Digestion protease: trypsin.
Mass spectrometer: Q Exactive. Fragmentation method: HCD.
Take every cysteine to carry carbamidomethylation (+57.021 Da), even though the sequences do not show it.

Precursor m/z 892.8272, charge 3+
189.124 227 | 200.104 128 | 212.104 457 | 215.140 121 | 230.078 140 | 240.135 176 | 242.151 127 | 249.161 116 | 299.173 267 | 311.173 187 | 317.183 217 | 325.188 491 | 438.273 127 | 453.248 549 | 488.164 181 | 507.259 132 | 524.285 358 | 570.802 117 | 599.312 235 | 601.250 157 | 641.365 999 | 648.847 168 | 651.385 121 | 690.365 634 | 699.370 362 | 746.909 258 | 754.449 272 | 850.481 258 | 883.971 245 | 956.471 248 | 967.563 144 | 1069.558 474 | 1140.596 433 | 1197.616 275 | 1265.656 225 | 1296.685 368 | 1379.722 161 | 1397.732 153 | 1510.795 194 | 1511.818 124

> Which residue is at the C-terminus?
Valine, written V.

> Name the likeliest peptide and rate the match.
1. NDEELNKLLAGVTIAQGGVLPNIQAV (confidence 0.99)

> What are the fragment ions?
189.12 y2 | 200.10 internal AQ | 212.10 internal PN | 215.14 internal TI | 230.08 b2 | 242.15 internal IQ | 299.17 y3-H2O | 317.18 y3 | 325.19 internal LPN | 438.27 internal LPNI | 453.25 internal PNIQ | 488.16 b4 | 524.29 internal PNIQA | 570.80 b10(2+) | 599.31 b11(2+) | 601.25 b5 | 641.37 y6 | 648.85 b12(2+) | 690.37 b13-H2O(2+) | 699.37 b13(2+) | 746.91 b14-H2O(2+) | 754.45 y7 | 883.97 b17(2+) | 956.47 b8 | 967.56 y10 | 1069.56 b9 | 1140.60 b10 | 1197.62 b11 | 1296.69 b12 | 1379.72 b13-H2O | 1397.73 b13

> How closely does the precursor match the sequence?
From the calculated m/z, 892.8237, an error of +3.9 ppm follows.

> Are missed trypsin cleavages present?
The sequence shows 1: after K7.

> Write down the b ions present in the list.
b2, b4, b5, b8, b9, b10, b11, b12, b13 and b17.